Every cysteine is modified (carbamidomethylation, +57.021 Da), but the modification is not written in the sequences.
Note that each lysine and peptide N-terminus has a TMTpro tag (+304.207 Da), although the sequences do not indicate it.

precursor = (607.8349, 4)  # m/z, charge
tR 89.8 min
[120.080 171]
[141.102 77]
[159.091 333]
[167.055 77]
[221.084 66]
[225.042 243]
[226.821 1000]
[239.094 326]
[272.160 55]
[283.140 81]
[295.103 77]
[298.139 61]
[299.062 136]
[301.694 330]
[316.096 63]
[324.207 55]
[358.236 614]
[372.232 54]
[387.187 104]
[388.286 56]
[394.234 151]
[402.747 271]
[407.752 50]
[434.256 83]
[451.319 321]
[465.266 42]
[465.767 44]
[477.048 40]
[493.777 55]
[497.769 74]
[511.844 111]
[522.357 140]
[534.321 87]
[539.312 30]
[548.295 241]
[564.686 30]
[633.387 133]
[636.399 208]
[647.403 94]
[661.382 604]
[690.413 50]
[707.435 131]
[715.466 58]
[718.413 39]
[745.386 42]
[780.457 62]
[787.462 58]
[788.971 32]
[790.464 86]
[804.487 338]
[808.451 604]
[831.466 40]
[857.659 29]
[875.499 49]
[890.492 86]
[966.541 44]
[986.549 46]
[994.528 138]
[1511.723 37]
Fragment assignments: [(451.319, "y(1) +K"), (522.357, "y(2) +A"), (636.399, "y(3) +N"), (707.435, "y(4) +A"), (804.487, "y(5) +P"), (402.747, "y(5)++"), (434.256, "b(1) +E"), (548.295, "b(3) +GG"), (661.382, "b(4) +I"), (808.451, "b(5) +F"), (994.528, "b(6) +W"), (690.413, "y(4)-NH3"), (787.462, "y(5)-NH3"), (394.234, "y(5)-NH3++"), (633.387, "a(4)"), (780.457, "a(5)"), (272.160, "SLA internal"), (283.140, "PAN internal"), (387.187, "DSLA internal"), (120.080, "imm F"), (159.091, "imm W")]
Best candidate: EGGIFWMDSLAIPANAK
Assignment confidence: confident, 99%
PTMs: only the fixed ones | Elemental formula: C99[13C]14H176N22[15N]4O30S | Measured neutral mass: 2427.310 Da | Stretches of unproven order: M7-I12

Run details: Proteins were digested with trypsin. Mass spectrometer used: Orbitrap Fusion Lumos.